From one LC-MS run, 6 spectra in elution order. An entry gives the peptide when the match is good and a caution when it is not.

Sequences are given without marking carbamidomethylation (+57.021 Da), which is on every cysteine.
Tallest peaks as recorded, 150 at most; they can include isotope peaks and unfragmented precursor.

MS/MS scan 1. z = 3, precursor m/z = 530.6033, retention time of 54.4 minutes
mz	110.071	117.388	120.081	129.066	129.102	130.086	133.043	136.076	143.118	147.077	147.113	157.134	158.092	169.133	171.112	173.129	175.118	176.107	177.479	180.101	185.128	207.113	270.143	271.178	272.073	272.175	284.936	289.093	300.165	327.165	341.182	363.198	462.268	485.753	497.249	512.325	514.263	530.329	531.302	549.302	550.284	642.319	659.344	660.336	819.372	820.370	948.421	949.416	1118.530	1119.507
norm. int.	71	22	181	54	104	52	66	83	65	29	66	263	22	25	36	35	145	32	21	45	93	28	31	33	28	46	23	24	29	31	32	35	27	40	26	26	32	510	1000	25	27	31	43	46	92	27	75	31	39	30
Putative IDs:
1. AISSIGLECQS[-18.0106]VTSR	0.75
Ions assigned: [(133.043, "Imm-C(cam)"), (157.134, "a(2)"), (158.092, "y(1)-17"), (175.118, "y(1)"), (185.128, "b(2)"), (270.143, "internal S[-18.0106]VT"), (341.182, "b(4)-18"), (363.198, "y(3)"), (462.268, "y(4)"), (514.263, "y(5)-17"), (642.319, "y(6)-17"), (659.344, "y(6)"), (819.372, "y(7)"), (820.370, "y(7)+i"), (948.421, "y(8)"), (949.416, "y(8)+i"), (1118.530, "y(10)")]

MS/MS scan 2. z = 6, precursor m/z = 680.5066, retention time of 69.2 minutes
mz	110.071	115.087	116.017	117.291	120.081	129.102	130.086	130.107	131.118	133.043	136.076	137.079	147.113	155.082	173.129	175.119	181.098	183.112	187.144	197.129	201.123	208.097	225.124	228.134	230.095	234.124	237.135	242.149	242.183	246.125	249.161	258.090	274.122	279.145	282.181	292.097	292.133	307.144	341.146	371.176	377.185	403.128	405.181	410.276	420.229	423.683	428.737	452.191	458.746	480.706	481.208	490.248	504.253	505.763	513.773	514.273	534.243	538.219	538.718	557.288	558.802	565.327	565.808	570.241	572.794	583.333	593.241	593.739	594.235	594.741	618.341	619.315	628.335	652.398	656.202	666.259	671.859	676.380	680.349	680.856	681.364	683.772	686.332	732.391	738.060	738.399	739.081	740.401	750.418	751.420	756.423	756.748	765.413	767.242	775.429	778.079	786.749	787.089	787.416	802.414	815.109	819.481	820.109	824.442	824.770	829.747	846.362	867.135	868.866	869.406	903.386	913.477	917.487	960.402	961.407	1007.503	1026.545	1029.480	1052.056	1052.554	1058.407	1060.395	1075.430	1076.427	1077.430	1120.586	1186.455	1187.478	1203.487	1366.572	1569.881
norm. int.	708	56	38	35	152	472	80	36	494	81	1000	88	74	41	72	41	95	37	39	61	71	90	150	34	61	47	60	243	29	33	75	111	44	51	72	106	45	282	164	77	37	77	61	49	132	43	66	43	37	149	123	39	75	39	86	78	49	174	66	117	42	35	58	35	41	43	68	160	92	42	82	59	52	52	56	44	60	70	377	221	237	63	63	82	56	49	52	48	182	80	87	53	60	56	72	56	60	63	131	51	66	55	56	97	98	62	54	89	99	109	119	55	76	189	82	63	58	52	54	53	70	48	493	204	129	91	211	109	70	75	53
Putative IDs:
1. LQGSMLKPSSLVVVHPLAKP[+15.9949]GADPCLYQN[+0.9840]GGCEHICK	0.45
2. LQGSM[+15.9949]LKPSSLVVVHPLAKPGADPCLYQN[+0.9840]GGCEHICK	0.40
The fragments leave the site open.
Ions assigned (top candidate): [(110.071, "Imm-H"), (129.102, "y(1)-18"), (130.086, "y(1)-17"), (130.107, "y(1)-18+i"), (133.043, "Imm-C(cam)"), (136.076, "Imm-Y"), (137.079, "Imm-Y+i"), (147.113, "y(1)"), (173.129, "internal SL-28"), (183.112, "internal SL-18"), (201.123, "internal SL"), (225.124, "b(2)-17"), (230.095, "internal PC-28"), (237.135, "internal VH"), (242.149, "b(2)"), (258.090, "internal PC"), (274.122, "internal CL"), (279.145, "y(4)(2+)"), (282.181, "internal PLA"), (307.144, "y(2)"), (341.146, "internal GADP"), (371.176, "internal PCL"), (410.276, "internal PLAK"), (420.229, "y(3)"), (423.683, "y(6)(2+)"), (452.191, "y(7)(2+)"), (480.706, "y(8)(2+)"), (481.208, "y(8)(2+)+i"), (534.243, "internal PCLY"), (538.219, "y(9)(2+)"), (538.718, "y(9)(2+)+i"), (557.288, "y(4)"), (593.241, "y(10)-18(2+)"), (593.739, "y(10)-17(2+)"), (594.235, "y(10)-17(2+)+i"), (594.741, "y(10)-17(2+)+2i"), (683.772, "y(11)(2+)"), (686.332, "y(5)"), (846.362, "y(6)"), (867.135, "b(25)(3+)"), (868.866, "y(14)(2+)"), (903.386, "y(7)"), (960.402, "y(8)"), (961.407, "y(8)+i"), (1058.407, "y(9)-17"), (1075.430, "y(9)"), (1076.427, "y(9)+i"), (1077.430, "y(9)+2i"), (1186.455, "y(10)-17"), (1203.487, "y(10)"), (1366.572, "y(11)")]

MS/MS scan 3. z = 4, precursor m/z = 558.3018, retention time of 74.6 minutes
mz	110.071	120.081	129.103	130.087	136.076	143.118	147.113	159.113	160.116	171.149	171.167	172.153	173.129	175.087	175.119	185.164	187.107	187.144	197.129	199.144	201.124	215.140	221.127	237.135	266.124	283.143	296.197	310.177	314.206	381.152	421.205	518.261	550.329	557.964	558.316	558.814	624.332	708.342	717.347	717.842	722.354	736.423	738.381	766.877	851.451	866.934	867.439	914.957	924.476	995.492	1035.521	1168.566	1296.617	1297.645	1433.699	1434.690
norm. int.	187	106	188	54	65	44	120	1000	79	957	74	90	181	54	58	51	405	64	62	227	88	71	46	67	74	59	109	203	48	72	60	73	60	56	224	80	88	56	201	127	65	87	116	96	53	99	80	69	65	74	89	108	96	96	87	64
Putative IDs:
1. VVSVLTVVHQDW[+15.9949]LNGKEYK	0.75
Ions assigned: [(110.071, "Imm-H"), (129.103, "y(1)-18"), (130.087, "y(1)-17"), (136.076, "Imm-Y"), (147.113, "y(1)"), (159.113, "internal VS-28"), (160.116, "internal VS-28+i"), (171.149, "a(2)"), (172.153, "a(2)+i"), (173.129, "internal TV-28"), (187.107, "internal VS"), (187.144, "internal LT-28"), (197.129, "internal LT-18"), (199.144, "b(2)"), (201.124, "internal TV"), (215.140, "internal LT"), (237.135, "internal VH"), (266.124, "internal HQ"), (296.197, "internal VLT-18"), (310.177, "y(2)"), (314.206, "internal VLT"), (381.152, "internal HQD"), (421.205, "y(3)-18"), (518.261, "y(8)-18(2+)"), (624.332, "y(5)"), (708.342, "y(11)-18(2+)"), (717.347, "y(11)(2+)"), (717.842, "y(11)(2+)+i"), (738.381, "y(6)"), (766.877, "y(12)(2+)"), (851.451, "y(7)"), (866.934, "y(14)(2+)"), (867.439, "y(14)(2+)+i"), (914.957, "y(15)-17(2+)"), (1035.521, "y(8)-18"), (1168.566, "y(9)"), (1296.617, "y(10)"), (1433.699, "y(11)")]

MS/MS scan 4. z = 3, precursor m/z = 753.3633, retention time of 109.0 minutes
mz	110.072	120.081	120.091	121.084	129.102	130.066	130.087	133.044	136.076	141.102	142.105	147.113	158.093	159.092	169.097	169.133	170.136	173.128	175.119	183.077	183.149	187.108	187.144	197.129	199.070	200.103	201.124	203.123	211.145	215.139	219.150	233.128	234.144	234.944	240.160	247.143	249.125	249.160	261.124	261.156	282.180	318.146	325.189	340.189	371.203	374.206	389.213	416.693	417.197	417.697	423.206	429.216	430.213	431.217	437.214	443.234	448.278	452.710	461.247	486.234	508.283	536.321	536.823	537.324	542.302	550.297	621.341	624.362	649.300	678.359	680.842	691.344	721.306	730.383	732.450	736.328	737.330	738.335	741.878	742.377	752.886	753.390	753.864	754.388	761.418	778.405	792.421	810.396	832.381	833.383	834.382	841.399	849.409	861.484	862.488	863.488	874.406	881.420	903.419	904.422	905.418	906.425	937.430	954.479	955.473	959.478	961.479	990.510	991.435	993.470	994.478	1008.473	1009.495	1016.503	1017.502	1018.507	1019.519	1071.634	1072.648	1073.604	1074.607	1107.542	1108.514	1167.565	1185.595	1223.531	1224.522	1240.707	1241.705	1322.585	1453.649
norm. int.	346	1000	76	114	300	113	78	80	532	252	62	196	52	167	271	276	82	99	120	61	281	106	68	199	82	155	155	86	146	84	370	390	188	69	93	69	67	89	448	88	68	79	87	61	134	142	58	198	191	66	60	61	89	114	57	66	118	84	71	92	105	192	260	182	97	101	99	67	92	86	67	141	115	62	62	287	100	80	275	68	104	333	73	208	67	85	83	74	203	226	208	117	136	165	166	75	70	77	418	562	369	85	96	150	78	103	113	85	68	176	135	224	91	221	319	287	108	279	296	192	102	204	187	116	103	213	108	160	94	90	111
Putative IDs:
1. VFPYISVMVNN[+0.9840]GSLSYDHSK	0.80
2. VFPYISVMVN[+0.9840]NGSLSYDHSK	0.10
Taxon: Homo sapiens
Ions assigned (top candidate): [(110.072, "Imm-H"), (120.081, "Imm-F"), (121.084, "Imm-F+i"), (129.102, "y(1)-18"), (130.087, "y(1)-17"), (136.076, "Imm-Y"), (147.113, "y(1)"), (219.150, "a(2)"), (234.144, "y(2)"), (247.143, "b(2)"), (318.146, "internal SVM"), (371.203, "y(3)"), (374.206, "internal PYI"), (416.693, "y(7)-17(2+)"), (417.197, "y(7)-17(2+)+i"), (417.697, "y(7)-17(2+)+2i"), (486.234, "y(4)"), (649.300, "y(5)"), (736.328, "y(6)"), (737.330, "y(6)+i"), (738.335, "y(6)+2i"), (832.381, "y(7)-17"), (849.409, "y(7)"), (993.470, "y(9)"), (994.478, "y(9)+i"), (1108.514, "y(10)")]

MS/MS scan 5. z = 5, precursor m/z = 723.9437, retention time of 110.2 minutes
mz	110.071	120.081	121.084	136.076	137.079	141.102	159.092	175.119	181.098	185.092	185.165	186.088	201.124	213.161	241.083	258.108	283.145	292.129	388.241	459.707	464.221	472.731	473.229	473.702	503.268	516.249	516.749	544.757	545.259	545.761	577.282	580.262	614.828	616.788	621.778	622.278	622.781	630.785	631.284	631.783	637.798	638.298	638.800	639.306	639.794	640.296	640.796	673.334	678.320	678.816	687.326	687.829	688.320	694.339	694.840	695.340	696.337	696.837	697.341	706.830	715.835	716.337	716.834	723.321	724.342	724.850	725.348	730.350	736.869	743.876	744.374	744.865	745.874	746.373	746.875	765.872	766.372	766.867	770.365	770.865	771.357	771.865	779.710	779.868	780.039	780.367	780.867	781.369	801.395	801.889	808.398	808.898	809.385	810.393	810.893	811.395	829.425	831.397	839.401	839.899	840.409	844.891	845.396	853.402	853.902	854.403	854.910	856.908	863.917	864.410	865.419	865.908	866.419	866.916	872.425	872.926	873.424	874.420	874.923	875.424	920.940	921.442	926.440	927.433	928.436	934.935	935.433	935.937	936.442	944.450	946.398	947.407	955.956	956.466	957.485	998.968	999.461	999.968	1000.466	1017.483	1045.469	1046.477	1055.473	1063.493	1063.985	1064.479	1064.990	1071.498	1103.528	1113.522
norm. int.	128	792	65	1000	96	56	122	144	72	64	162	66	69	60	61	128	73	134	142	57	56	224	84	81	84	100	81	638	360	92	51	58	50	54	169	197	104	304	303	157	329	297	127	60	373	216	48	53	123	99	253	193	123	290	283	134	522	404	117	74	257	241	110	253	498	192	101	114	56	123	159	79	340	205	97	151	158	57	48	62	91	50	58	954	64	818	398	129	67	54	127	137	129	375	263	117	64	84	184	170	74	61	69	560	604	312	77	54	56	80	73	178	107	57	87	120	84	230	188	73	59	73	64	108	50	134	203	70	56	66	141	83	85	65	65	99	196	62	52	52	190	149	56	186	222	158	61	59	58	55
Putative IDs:
1. DTDRFSSHVGGTLGQFYQEVLW[+3.9949]GSPAASDDGRR	0.85
Formula: C155H231N47O54
Intensity explained: 72%
Taxon: Homo sapiens
Ions assigned: [(110.071, "Imm-H"), (120.081, "Imm-F"), (121.084, "Imm-F+i"), (136.076, "Imm-Y"), (137.079, "Imm-Y+i"), (159.092, "Imm-W"), (175.119, "y(1)"), (185.092, "internal SP"), (185.165, "internal VL-28"), (186.088, "internal GQ"), (213.161, "internal VL"), (258.108, "internal QE"), (292.129, "internal YQ"), (388.241, "y(3)"), (464.221, "y(9)-17(2+)"), (472.731, "y(9)(2+)"), (473.229, "y(9)(2+)+i"), (473.702, "b(8)(2+)"), (503.268, "y(4)"), (516.249, "y(10)(2+)"), (516.749, "y(10)(2+)+i"), (544.757, "y(11)(2+)"), (545.259, "y(11)(2+)+i"), (545.761, "y(11)(2+)+2i"), (580.262, "b(11)(2+)"), (621.778, "b(12)-18(2+)"), (622.278, "b(12)-17(2+)"), (622.781, "b(12)-17(2+)+i"), (630.785, "b(12)(2+)"), (631.284, "b(12)(2+)+i"), (631.783, "b(12)(2+)+2i"), (639.794, "y(12)(2+)"), (640.296, "y(12)(2+)+i"), (640.796, "y(12)(2+)+2i"), (678.320, "b(13)-18(2+)"), (678.816, "b(13)-18(2+)+i"), (687.326, "b(13)(2+)"), (687.829, "b(13)(2+)+i"), (696.337, "y(13)(2+)"), (696.837, "y(13)(2+)+i"), (697.341, "y(13)(2+)+2i"), (706.830, "b(14)-18(2+)"), (715.835, "b(14)(2+)"), (716.337, "b(14)(2+)+i"), (716.834, "b(14)(2+)+2i"), (736.869, "y(14)-18(2+)"), (745.874, "y(14)(2+)"), (746.373, "y(14)(2+)+i"), (746.875, "y(14)(2+)+2i"), (770.865, "b(15)-18(2+)"), (771.357, "b(15)-17(2+)"), (771.865, "b(15)-17(2+)+i"), (779.868, "b(15)(2+)"), (780.367, "b(15)(2+)+i"), (780.867, "b(15)(2+)+2i"), (781.369, "b(15)(2+)+3i"), (801.395, "y(15)-18(2+)"), (801.889, "y(15)-18(2+)+i"), (810.393, "y(15)(2+)"), (810.893, "y(15)(2+)+i"), (811.395, "y(15)(2+)+2i"), (844.891, "b(16)-17(2+)"), (845.396, "b(16)-17(2+)+i"), (853.402, "b(16)(2+)"), (853.902, "b(16)(2+)+i"), (854.403, "b(16)(2+)+2i"), (854.910, "b(16)(2+)+3i"), (865.908, "y(16)-17(2+)"), (874.420, "y(16)(2+)"), (874.923, "y(16)(2+)+i"), (875.424, "y(16)(2+)+2i"), (926.440, "y(9)-18"), (927.433, "y(9)-17"), (928.436, "y(9)-17+i"), (934.935, "b(17)(2+)"), (935.433, "b(17)(2+)+i"), (935.937, "b(17)(2+)+2i"), (936.442, "b(17)(2+)+3i"), (944.450, "y(9)"), (946.398, "b(8)"), (947.407, "b(8)+i"), (955.956, "y(17)(2+)"), (998.968, "b(18)(2+)"), (999.461, "b(18)(2+)+i"), (999.968, "b(18)(2+)+2i"), (1000.466, "b(18)(2+)+3i"), (1045.469, "b(9)"), (1046.477, "b(9)+i"), (1063.493, "b(19)(2+)")]

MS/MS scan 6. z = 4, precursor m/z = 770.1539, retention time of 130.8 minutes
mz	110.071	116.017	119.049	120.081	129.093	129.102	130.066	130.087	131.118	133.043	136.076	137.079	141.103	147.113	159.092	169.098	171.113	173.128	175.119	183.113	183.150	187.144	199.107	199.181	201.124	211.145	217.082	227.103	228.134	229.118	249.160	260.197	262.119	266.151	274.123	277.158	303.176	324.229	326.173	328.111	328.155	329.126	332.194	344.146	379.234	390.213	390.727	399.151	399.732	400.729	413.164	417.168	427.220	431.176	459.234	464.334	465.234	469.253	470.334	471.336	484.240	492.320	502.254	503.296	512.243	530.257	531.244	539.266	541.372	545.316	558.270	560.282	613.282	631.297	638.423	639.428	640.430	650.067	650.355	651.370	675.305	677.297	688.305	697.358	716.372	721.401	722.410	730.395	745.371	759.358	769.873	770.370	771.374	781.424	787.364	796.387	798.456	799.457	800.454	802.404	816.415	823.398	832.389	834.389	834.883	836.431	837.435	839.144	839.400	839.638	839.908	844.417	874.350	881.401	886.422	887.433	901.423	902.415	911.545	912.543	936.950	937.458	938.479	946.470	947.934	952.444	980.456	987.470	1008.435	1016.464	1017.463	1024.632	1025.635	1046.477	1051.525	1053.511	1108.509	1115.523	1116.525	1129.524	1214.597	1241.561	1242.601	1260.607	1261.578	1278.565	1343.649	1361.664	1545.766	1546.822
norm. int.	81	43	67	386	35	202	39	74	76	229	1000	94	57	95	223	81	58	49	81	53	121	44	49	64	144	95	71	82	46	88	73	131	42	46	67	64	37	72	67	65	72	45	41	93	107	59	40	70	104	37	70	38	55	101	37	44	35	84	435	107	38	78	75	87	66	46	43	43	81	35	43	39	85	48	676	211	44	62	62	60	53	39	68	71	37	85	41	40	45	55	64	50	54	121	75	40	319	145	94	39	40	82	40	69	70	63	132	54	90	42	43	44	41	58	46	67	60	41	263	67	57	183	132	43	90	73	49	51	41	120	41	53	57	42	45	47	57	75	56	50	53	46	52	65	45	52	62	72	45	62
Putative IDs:
1. IN[+0.9840]DSVTLNEKPFSVEDTYLLCPAPILK	0.90
Formula: C139H221N31O45S
Intensity explained: 55%
Taxon: Homo sapiens
Ions assigned: [(120.081, "Imm-F"), (129.102, "y(1)-18"), (130.087, "y(1)-17"), (133.043, "Imm-C(cam)"), (136.076, "Imm-Y"), (137.079, "Imm-Y+i"), (141.103, "internal PA-28"), (147.113, "y(1)"), (169.098, "internal PA"), (183.150, "internal PI-28"), (187.144, "y(3)(2+)"), (201.124, "a(2)"), (211.145, "internal PI"), (217.082, "internal DT"), (228.134, "internal LN"), (229.118, "b(2)"), (249.160, "internal YL-28"), (260.197, "y(2)"), (266.151, "internal PAP"), (274.123, "internal LC"), (277.158, "internal YL"), (324.229, "internal PIL"), (329.126, "internal CPA"), (344.146, "b(3)"), (379.234, "internal PAPI"), (399.732, "y(7)(2+)"), (413.164, "b(4)-18"), (431.176, "b(4)"), (470.334, "y(4)"), (471.336, "y(4)+i"), (492.320, "internal PAPIL"), (512.243, "b(5)-18"), (541.372, "y(5)"), (613.282, "b(6)-18"), (631.297, "b(6)"), (638.423, "y(6)"), (639.428, "y(6)+i"), (640.430, "y(6)+2i"), (675.305, "internal PFSVED"), (781.424, "y(7)-17"), (798.456, "y(7)"), (799.457, "y(7)+i"), (800.454, "y(7)+2i"), (886.422, "b(16)-18(2+)"), (911.545, "y(8)"), (912.543, "y(8)+i"), (936.950, "b(17)-18(2+)"), (987.470, "b(9)"), (1024.632, "y(9)"), (1025.635, "y(9)+i"), (1260.607, "b(22)-17(2+)"), (1545.766, "b(14)")]

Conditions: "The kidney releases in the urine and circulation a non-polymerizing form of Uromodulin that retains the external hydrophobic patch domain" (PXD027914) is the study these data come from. The biological source of the sample is Homo sapiens. The sample: material: urine; method: Orbitrap Exploris 480, FAIMS 3 compensation voltages, 180 min gradient. Cleavage enzyme: trypsin. The method of fragmentation was HCD.